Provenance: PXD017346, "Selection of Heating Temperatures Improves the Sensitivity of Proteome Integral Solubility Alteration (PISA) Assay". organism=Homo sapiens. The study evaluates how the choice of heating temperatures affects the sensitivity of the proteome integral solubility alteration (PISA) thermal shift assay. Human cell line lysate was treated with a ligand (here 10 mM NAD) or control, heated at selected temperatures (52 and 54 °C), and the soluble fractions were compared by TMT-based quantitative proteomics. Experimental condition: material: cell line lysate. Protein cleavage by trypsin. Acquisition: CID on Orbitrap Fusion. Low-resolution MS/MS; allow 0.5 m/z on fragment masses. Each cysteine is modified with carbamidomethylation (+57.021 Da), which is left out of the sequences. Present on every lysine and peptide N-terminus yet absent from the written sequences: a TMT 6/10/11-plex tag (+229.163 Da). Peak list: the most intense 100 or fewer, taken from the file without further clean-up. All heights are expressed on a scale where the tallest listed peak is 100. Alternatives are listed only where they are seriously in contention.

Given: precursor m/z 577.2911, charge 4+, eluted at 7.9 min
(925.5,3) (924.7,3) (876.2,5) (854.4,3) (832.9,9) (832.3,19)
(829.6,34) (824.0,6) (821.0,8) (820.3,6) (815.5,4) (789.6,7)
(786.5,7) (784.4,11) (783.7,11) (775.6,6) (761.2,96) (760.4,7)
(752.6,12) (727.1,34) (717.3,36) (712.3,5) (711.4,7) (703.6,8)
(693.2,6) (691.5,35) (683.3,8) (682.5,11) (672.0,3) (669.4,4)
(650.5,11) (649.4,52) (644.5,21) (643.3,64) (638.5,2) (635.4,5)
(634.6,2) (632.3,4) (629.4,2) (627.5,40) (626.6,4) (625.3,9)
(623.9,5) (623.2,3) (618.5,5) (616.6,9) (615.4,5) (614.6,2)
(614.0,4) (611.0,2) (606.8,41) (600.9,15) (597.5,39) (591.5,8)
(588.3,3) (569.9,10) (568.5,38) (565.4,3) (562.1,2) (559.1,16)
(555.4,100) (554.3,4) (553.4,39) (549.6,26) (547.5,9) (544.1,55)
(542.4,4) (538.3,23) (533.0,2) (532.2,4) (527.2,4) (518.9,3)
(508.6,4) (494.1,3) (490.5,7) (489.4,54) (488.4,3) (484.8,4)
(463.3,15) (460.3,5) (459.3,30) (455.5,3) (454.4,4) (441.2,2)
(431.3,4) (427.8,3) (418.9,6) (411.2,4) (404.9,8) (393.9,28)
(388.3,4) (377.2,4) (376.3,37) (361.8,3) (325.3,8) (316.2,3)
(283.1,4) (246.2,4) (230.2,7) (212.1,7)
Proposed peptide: ASAPSPNAQVACDHCLK and a sodium ion in place of a proton (+21.982 Da), position not fixed by the fragments
Reliability: 0.90
Protein: E3 ubiquitin/ISG15 ligase TRIM25 (TRIM25, Q14258)
Residues: 96-112
Organism: Homo sapiens
Measured neutral mass: 2305.135 Da
Fragment ions: y3++ at 325.3, y1 at 376.3, y1 13C at 377.2, b2 at 388.3, y4++ at 393.9, a3 at 431.3, b3-H2O at 441.2, b3 at 459.3, b3 13C at 460.3, b8++ at 463.3, y2 at 489.4, y2 13C at 490.5, b4-H2O at 538.3, y12+++ at 555.4, y14+++ at 616.6, b5-H2O at 625.3, y8++ at 627.5, b5 at 643.3, b5 13C at 644.5, y3 at 649.4, y3 13C at 650.5, y9-H2O++ at 682.5, y9++ at 691.5, y10++ at 727.1, b13++ at 761.2, y11++ at 783.7, y4 at 786.5, b14++ at 829.6, y12++ at 832.3, b7 at 854.4, b8 at 925.5